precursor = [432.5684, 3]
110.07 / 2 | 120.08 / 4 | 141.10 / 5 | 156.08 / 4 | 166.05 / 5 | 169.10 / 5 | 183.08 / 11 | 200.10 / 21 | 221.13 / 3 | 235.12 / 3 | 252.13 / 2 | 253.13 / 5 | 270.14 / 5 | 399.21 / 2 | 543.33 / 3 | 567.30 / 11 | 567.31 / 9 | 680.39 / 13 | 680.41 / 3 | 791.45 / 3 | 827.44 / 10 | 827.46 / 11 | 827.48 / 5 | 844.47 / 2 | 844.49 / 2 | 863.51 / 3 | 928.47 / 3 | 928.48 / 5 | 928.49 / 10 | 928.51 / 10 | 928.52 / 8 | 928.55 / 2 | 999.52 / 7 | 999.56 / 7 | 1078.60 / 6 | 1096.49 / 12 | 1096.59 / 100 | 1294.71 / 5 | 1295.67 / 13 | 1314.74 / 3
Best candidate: AQPATFLARSPH, probability 0.99
Molecular formula: C58H90N18O16
Calculated monoisotopic mass: 1294.6782 Da
Species: Homo sapiens
Precursor neutral mass: 1294.683 Da
Order taken from the database: A1-Q2, P3-A4, A8-S10
Interpreted peaks:
110.07 / 2 <immonium H> | 120.08 / 4 <immonium F> | 141.10 / 5 <none> | 156.08 / 4 <y(1)> | 166.05 / 5 <none> | 169.10 / 5 <internal-PA> | 183.08 / 11 <b(2)-NH3> | 200.10 / 21 <b(2)> | 221.13 / 3 <none> | 235.12 / 3 <none> | 252.13 / 2 <none> | 253.13 / 5 <y(2)> | 270.14 / 5 <internal-PAT> | 399.21 / 2 <none> | 543.33 / 3 <none> | 567.30 / 11 <y(5)> | 567.31 / 9 <none> | 680.39 / 13 <y(6)> | 680.41 / 3 <none> | 791.45 / 3 <none> | 827.44 / 10 <none> | 827.46 / 11 <y(7)> | 827.48 / 5 <none> | 844.47 / 2 <none> | 844.49 / 2 <none> | 863.51 / 3 <none> | 928.47 / 3 <none> | 928.48 / 5 <none> | 928.49 / 10 <none> | 928.51 / 10 <y(8)> | 928.52 / 8 <none> | 928.55 / 2 <none> | 999.52 / 7 <none> | 999.56 / 7 <none> | 1078.60 / 6 <y(10)-H2O> | 1096.49 / 12 <none> | 1096.59 / 100 <y(10)> | 1294.71 / 5 <none> | 1295.67 / 13 <none> | 1314.74 / 3 <none>

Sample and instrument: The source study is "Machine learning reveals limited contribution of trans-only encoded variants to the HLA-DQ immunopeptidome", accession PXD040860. Organism: Homo sapiens. Conditions of this sample: run type: fraction series; strain: IHW09100; material: HLA-homozygous B lymphoblastoid cells; medium: RPMI with 15% fetal bovine serum and sodium pyruvate; extract: HLA-DQ-bound peptides (SPVL3 antibody affinity eluate); fraction: RP-HPLC fraction 18. Prep note: protease digestion skipped. Acquired on TripleTOF 5600.